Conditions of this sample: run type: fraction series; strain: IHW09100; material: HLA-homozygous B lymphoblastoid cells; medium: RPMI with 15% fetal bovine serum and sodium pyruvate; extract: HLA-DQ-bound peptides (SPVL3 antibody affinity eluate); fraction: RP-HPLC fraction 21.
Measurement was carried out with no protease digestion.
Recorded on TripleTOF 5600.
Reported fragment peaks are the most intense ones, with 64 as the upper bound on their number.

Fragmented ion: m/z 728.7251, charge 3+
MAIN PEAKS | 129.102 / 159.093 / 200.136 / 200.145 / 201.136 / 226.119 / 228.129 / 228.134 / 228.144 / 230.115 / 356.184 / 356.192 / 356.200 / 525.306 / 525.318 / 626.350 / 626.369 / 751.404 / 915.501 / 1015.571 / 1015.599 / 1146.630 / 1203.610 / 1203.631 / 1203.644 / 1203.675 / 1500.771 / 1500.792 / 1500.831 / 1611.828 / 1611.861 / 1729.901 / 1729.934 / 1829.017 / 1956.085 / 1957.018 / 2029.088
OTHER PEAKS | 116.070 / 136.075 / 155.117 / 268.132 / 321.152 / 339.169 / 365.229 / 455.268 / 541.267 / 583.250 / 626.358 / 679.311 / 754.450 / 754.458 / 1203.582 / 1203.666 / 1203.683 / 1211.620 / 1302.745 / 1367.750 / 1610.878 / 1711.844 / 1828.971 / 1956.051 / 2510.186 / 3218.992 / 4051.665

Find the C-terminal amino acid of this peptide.
The residue is valine (V).

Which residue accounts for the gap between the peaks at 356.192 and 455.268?
A difference of 99.076 is observed; it matches valine (V), residue mass 99.068.

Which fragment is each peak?
525.318  y5
626.358  y6
754.458  y7
1015.571  y9
1146.630  y10
1203.631  y11
1500.792  y14
1729.901  y16
1828.971  y17
1957.018  y18
228.134  b2
356.192  b3
455.268  b4
1610.878  y15-H2O
1611.828  y15-NH3
339.169  b3-NH3
200.136  a2
1611.861  y15-H2O iso1

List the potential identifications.
NLQVTQPTVGMNFKTPRGPV (0.99)

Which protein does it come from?
Small ribosomal subunit protein eS17 (RPS17, P08708), residues 116 to 135.

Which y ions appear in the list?
y5, y6, y7, y9, y10, y11, y14, y16, y17 and y18.

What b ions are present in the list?
b2, b3 and b4.

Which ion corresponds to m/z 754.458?
The signal at m/z 754.458 corresponds to y7, namely the last 7 residues (KTPRGPV), charge 1+.